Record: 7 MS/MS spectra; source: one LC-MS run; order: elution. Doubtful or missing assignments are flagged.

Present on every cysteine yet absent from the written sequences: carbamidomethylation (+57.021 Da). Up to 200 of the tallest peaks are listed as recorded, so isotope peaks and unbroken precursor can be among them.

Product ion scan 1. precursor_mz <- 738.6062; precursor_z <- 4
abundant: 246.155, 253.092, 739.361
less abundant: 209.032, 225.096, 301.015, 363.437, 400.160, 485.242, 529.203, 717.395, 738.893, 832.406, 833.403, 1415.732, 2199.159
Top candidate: DHFEAILDHKKEEMGVTHETQLDAR isolated at M+2 90%
Peak assignments:
246.155,y2
832.406,y7
485.242,y8++
253.092,b2
400.160,b3
529.203,b4
225.096,a2
833.403,y7 isotope

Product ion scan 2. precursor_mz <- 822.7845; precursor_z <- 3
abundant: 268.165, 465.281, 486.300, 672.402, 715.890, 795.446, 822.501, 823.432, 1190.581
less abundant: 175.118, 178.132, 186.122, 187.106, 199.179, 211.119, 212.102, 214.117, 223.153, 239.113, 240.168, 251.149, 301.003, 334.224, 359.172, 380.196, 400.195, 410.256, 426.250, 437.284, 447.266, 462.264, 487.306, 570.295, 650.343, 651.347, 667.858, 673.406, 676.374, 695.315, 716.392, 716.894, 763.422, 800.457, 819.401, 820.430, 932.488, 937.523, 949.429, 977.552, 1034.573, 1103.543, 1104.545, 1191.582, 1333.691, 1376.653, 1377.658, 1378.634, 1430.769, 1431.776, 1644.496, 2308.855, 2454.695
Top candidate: NVWLHLGLTPPADLHQPISVTR isolated at M+2 99%
Peak assignments:
175.118,y1
462.264,y4
672.402,y6
800.457,y7
937.523,y8
1430.769,y13
715.890,y13++
214.117,b2
400.195,b3
650.343,b5
763.422,b6
820.430,b7
1034.573,b9
186.122,a2
651.347,b5 isotope
673.406,y6 isotope
716.392,y13++ isotope
716.894,y13++ 2nd isotope
1431.776,y13 isotope

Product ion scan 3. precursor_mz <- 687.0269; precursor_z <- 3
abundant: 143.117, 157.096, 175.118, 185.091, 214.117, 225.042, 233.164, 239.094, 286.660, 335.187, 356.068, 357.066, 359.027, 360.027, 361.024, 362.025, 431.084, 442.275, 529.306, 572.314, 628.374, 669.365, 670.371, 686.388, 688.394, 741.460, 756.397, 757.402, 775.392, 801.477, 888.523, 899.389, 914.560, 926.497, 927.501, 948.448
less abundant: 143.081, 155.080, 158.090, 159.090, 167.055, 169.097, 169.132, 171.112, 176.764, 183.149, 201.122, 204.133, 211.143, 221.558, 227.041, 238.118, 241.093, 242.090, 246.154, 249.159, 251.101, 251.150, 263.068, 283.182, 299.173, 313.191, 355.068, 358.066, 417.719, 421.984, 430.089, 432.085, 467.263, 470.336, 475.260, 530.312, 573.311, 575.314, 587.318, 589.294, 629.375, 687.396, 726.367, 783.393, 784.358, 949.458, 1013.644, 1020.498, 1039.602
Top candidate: LPASAFVM(ox)DALGISPPGSGVR isolated at M+1 99%
Peak assignments:
175.118,y1
475.260,y5
572.314,y6
286.660,y6++
669.365,y7
335.187,y7++
756.397,y8
926.497,y10
211.143,b2
587.318,b6
948.448,b9
158.090,y1-NH3
183.149,a2
670.371,y7 isotope
757.402,y8 isotope
927.501,y10 isotope
949.458,b9 isotope

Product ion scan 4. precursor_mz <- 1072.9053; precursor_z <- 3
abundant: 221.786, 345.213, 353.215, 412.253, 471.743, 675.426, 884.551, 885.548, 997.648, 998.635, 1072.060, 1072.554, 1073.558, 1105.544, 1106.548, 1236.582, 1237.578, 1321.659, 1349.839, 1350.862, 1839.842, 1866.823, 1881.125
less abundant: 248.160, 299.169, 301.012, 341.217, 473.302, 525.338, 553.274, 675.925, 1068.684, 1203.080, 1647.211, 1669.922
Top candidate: IADRPQNFYMIGSMGNAPAIALGVALAKPTK isolated at M+1 90%
Peak assignments:
248.160,y2
345.213,y3
473.302,y4
884.551,y9
997.648,y10
1068.684,y11
1349.839,y14
675.426,y14++
471.743,b8++
1105.544,b9
553.274,b9++
1236.582,b10
1866.823,b17
341.217,int ALGV
353.215,int APAI
675.925,y14++ isotope
885.548,y9 isotope
1106.548,b9 isotope
1237.578,b10 isotope

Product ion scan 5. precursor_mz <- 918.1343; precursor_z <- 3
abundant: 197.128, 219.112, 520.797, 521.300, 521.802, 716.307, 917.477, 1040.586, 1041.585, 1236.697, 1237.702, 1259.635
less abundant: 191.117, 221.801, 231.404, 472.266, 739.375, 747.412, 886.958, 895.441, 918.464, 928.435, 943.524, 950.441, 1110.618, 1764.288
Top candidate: AFVCTTVSTAGGQFSPVPPVLIMQSR isolated at M+2 60%
Peak assignments:
747.412,y6
943.524,y8
472.266,y8++
1040.586,y9
520.797,y9++
1236.697,y11
219.112,b2
191.117,a2
197.128,int PV
521.300,y9++ isotope
521.802,y9++ 2nd isotope
1041.585,y9 isotope
1237.702,y11 isotope

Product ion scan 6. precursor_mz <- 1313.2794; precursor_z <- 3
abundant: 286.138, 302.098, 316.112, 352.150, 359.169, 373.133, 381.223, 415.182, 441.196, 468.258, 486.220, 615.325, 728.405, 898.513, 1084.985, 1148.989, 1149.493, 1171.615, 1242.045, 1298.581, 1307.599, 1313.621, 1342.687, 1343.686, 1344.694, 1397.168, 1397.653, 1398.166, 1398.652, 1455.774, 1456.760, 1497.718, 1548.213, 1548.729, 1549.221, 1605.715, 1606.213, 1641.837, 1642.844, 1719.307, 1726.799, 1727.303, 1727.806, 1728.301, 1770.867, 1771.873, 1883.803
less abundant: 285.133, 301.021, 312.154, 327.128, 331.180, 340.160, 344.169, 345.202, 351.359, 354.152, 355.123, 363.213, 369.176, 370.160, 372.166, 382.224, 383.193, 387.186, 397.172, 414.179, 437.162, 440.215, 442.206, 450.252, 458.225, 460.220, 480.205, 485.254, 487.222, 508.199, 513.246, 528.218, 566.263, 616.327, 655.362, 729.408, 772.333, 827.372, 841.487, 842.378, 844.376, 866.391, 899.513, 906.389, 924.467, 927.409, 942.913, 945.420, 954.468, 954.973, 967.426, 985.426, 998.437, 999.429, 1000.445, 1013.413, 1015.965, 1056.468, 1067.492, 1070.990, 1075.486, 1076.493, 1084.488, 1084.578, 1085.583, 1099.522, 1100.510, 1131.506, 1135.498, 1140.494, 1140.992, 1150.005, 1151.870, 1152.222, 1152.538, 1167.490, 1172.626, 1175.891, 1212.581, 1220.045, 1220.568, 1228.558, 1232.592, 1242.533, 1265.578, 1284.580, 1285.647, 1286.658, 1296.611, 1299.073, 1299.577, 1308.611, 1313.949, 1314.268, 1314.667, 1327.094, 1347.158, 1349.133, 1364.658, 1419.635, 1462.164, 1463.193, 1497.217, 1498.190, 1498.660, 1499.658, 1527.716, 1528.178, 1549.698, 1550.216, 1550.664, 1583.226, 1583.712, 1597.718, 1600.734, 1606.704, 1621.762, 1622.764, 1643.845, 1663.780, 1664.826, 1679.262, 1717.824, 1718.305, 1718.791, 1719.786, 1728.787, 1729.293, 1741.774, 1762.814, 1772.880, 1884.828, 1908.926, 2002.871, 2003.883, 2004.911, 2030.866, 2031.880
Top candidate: LGDEAPNFTAETTEGTINFHEWLGNSWGILFSHPK, carrying a sodium ion in place of a proton (+21.982 Da) at an undetermined site 90%
Peak assignments:
381.223,y3
468.258,y4
615.325,y5
728.405,y6
841.487,y7
898.513,y8
1084.578,y9
1171.615,y10
1285.647,y11
1342.687,y12
1455.774,y13
1641.837,y14
1770.867,y15
954.468,y16++
1397.168,y24++
1497.217,y26++
1726.799,y30++
286.138,b3
415.182,b4
486.220,b5
844.376,b8
945.420,b9
1498.660,b14
1883.803,b18
2030.866,b19
1084.488,b20++
1148.989,b21++
1242.045,b22++
1298.581,b23++
1327.094,b24++
1605.715,b29++
363.213,y3-H2O
450.252,y4-H2O
1717.824,y30-H2O++
1718.305,y30-NH3++
397.172,b4-H2O
927.409,b9-H2O
998.437,b10-H2O
1228.558,b12-H2O
1075.486,b20-H2O++
1140.494,b21-NH3++
387.186,a4
458.225,a5
1307.599,prec-NH3+++
285.133,int FH
302.098,int GDE
316.112,int DEA
354.152,int FSH-H2O
359.169,int PNF
372.166,int FSH
373.133,int GDEA
460.220,int PNFT
528.218,int NFHE
382.224,y3 isotope
487.222,b5 isotope
616.327,y5 isotope
729.408,y6 isotope
899.513,y8 isotope
954.973,y16++ isotope
1084.985,b20++ isotope
1085.583,y9 isotope
1140.992,b21-NH3++ isotope
1149.493,b21++ isotope
1150.005,b21++ 2nd isotope
1172.626,y10 isotope
1286.658,y11 isotope
1299.073,b23++ isotope
1299.577,b23++ 2nd isotope
1343.686,y12 isotope
1344.694,y12 2nd isotope
1497.718,y26++ isotope
1499.658,b14 isotope
1606.213,b29++ isotope
1606.704,b29++ 2nd isotope
1642.844,y14 isotope
1643.845,y14 2nd isotope
1727.303,y30++ isotope
1727.806,y30++ 2nd isotope
1728.301,y30++ 3rd isotope
1771.873,y15 isotope
1772.880,y15 2nd isotope
2031.880,b19 isotope

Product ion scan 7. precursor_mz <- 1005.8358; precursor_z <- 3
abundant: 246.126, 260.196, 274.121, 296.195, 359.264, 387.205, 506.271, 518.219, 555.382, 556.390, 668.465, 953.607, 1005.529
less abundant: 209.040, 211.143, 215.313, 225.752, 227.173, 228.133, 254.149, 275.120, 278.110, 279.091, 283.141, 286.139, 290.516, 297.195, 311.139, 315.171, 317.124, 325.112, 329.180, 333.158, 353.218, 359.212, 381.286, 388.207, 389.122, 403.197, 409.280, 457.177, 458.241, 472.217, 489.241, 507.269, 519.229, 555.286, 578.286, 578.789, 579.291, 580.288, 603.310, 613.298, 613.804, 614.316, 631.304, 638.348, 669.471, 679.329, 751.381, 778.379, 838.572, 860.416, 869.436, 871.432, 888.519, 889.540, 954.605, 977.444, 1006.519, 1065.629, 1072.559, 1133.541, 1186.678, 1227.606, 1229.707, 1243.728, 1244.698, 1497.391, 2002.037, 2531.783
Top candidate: CIIAPSFADIFYNNCFQN(deam)GILPVVLK isolated at M+1 90%
Peak assignments:
260.196,y2
359.264,y3
555.382,y5
668.465,y6
838.572,y8
953.607,y9
274.121,b2
387.205,b3
458.241,b4
246.126,a2
359.212,a3
211.143,int LP
227.173,int II
278.110,int YN
283.141,int FY-CO
286.139,int N(deam)GI
296.195,int PVV
311.139,int FY
389.122,int NNC
403.197,int APSF
409.280,int LPVV
518.219,int PSFAD
631.304,int PSFADI
297.195,int PVV isotope
388.207,b3 isotope
556.390,y5 isotope
669.471,y6 isotope
954.605,y9 isotope

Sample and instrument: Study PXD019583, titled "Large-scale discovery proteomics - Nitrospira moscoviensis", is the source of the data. Sample: Nitrospira moscoviensis. Recorded for this sample: run type: fraction series; strain: M-1; genome: NZ_CP011801.1; material: cells; medium: NOB mineral salts medium with nitrite; setting: membrane bioreactor, steady state; extract: soluble protein fraction, high pH reversed-phase fractionated; fraction: high pH fraction 8. Protein cleavage by trypsin. Measurements were performed with Q Exactive as the instrument.